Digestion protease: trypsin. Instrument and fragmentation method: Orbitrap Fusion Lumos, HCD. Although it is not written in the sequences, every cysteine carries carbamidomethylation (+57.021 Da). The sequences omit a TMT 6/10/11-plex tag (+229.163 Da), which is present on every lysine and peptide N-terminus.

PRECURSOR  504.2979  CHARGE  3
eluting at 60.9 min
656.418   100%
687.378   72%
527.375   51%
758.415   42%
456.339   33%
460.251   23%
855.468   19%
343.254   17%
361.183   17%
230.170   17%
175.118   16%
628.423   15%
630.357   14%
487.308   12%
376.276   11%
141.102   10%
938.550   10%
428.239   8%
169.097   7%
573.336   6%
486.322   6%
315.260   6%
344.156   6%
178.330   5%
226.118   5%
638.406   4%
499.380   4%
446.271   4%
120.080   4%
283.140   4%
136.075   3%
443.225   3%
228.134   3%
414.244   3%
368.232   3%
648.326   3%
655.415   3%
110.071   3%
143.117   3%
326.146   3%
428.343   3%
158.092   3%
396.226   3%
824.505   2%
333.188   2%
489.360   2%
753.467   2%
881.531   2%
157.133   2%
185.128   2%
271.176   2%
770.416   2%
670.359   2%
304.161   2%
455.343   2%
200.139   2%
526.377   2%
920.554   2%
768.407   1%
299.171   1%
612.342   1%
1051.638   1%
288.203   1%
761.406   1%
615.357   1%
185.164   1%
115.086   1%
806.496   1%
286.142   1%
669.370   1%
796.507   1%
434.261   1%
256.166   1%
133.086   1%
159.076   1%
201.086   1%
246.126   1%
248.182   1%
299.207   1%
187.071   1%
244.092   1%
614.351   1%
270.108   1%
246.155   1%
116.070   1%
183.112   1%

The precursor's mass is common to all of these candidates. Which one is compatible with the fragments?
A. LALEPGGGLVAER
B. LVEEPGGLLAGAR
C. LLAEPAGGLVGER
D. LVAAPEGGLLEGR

Answer: C
Tally of matched b and y ions: 9 for A, 4 for B, 19 for C and 3 for D.

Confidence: 0.99
Matched peaks: 141.102 (int(PA-CO)) | 157.133 (int(LA-CO)) | 158.092 (y1-NH3) | 159.076 (int(GE-CO)) | 169.097 (int(PA)) | 175.118 (y1) | 185.128 (int(LA)) | 187.071 (int(GE)) | 201.086 (int(AE)) | 226.118 (int(PAG)) | 228.134 (int(GGL)) | 230.170 (cleaved tag) | 283.140 (int(PAGG)) | 286.142 (int(VGE)) | 299.171 (int(AGGL)) | 304.161 (y2) | 315.260 (a1) | 343.254 (b1) | 344.156 (y3-NH3) | 361.183 (y3) | 396.226 (int(PAGGL)) | 428.239 (y9++) | 428.343 (a2) | 443.225 (y4-NH3) | 456.339 (b2) | 460.251 (y4) | 499.380 (a3) | 527.375 (b3) | 573.336 (y5) | 612.342 (y6-H2O) | 628.423 (a4) | 630.357 (y6) | 638.406 (b4-H2O) | 656.418 (b4) | 669.370 (y7-H2O) | 670.359 (y7-NH3) | 687.378 (y7) | 753.467 (b5) | 758.415 (y8) | 806.496 (b6-H2O) | 824.505 (b6) | 855.468 (y9) | 881.531 (b7) | 938.550 (b8) | 1051.638 (b9)